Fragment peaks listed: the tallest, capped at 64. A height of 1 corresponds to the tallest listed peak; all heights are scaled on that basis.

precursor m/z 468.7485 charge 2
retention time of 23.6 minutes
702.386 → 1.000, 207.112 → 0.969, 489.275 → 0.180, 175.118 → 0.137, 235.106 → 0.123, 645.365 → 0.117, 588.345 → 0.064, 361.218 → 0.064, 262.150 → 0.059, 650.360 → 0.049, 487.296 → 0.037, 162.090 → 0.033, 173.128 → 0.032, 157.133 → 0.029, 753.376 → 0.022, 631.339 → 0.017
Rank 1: SFGGVQVSR
Conf.: 0.99
Also possible: nothing close
Calculated mass: 935.4825 Da
Mass error: -0.0 ppm
Share of listed intensity explained: 93%
Bond coverage: 7 of 8
Residues the ladder does not order: S1-F2
Assigned peaks:
- y1, 175.118
- a2, 207.112
- b2, 235.106
- y2, 262.150
- y3, 361.218
- y4, 489.275
- y5, 588.345
- y6, 645.365
- y7, 702.386

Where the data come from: Sample conditions: organism: Homo sapiens; material: dental calculus (ancient). The proteins were cleaved with trypsin. Instrument for these spectra: Q Exactive HF.